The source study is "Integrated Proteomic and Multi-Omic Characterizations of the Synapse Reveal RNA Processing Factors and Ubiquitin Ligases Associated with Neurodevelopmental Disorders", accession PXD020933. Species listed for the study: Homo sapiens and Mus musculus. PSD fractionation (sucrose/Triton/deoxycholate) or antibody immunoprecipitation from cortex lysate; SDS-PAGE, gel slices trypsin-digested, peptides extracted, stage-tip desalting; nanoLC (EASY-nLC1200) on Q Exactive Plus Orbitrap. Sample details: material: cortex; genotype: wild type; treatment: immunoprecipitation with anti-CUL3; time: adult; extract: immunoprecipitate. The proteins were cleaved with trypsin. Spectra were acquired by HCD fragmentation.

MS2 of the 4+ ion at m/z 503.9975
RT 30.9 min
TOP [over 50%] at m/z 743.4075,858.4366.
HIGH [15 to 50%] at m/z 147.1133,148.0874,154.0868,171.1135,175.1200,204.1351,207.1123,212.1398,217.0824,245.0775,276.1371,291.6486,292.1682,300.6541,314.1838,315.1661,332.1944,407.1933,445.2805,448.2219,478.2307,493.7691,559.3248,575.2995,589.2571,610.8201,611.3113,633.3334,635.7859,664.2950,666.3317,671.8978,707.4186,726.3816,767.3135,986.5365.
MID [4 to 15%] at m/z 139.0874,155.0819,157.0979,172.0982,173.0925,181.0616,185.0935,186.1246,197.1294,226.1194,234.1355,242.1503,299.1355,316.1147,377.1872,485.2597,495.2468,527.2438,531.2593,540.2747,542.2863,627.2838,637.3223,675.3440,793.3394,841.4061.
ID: M[Oxidation]KTATDEAYKDPSNLQGK, confident
PTMs: oxidation on M1; Formula: C84H137N23O32S; Intensity explained: 70%; Order taken from the database: M1-K2, T5-D6, P12-S13
Fragment ions: 147.1133 y1 | 155.0819 TA-H2O internal | 157.0979 PS-CO internal | 173.0925 TA internal | 185.0935 PS internal | 186.1246 y2-H2O | 204.1351 y2 | 212.1398 b2-CH4SO | 217.0824 TD internal | 242.1503 LQ internal | 245.0775 DE internal | 276.1371 b2 | 292.1682 YK internal | 299.1355 PSN internal | 314.1838 y3-H2O | 315.1661 y3-NH3 | 316.1147 DEA internal | 332.1944 y3 | 377.1872 b3 | 407.1933 YKD internal | 445.2805 y4 | 448.2219 b4 | 478.2307 AYKD internal | 485.2597 y9-NH3²⁺ | 493.7691 y9²⁺ | 531.2593 b5-H2O | 542.2863 y5-NH3 | 559.3248 y5 | 575.2995 y10²⁺ | 610.8201 y11²⁺ | 627.2838 b11-NH3²⁺ | 635.7859 b11²⁺ | 664.2950 b6 | 666.3317 y12-H2O²⁺ | 675.3440 y12²⁺ | 726.3816 y7-NH3 | 743.4075 y7 | 793.3394 b7 | 841.4061 b15²⁺ | 858.4366 y8 | 986.5365 y9